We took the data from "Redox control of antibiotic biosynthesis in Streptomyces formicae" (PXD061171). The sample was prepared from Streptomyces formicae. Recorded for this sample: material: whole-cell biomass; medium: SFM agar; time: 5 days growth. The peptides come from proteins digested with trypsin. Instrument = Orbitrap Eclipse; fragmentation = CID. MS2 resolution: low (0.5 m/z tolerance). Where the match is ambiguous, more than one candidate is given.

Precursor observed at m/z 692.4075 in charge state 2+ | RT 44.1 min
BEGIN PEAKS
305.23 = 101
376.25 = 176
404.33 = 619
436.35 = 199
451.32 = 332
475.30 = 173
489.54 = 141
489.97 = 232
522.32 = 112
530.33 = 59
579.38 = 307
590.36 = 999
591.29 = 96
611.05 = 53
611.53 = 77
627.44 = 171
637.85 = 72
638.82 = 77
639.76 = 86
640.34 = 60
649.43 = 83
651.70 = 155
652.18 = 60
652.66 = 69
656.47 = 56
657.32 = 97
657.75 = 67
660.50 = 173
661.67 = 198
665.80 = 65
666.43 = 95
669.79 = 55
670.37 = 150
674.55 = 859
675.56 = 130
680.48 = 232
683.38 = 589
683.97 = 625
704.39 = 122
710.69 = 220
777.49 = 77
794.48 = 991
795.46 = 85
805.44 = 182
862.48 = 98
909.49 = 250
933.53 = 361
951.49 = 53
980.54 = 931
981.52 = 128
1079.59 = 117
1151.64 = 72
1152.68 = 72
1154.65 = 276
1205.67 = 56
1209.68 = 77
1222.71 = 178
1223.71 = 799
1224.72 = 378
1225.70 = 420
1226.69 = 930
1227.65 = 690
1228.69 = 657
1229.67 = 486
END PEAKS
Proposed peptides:
#1 (tmtpro)-VADNTGAK(tmtpro)	very high
Monoisotopic mass: 1382.8015 Da
Intensity explained: 41%
Cleavages seen: 7 of 7
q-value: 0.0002
Species: Streptomyces formicae
Observed mass: 1382.800 Da
Stretches of unproven order: none
Matched peaks: 376.25 = a1, 404.33 = b1, 451.32 = y1, 475.30 = b2, 522.32 = y2, 579.38 = y3, 590.36 = b3, 591.29 = b3 M+1, 680.48 = y4, 683.38 = p-H2O++, 704.39 = b4, 794.48 = y5, 795.46 = y5 M+1, 805.44 = b5, 862.48 = b6, 909.49 = y6, 933.53 = b7, 980.54 = y7, 981.52 = y7 M+1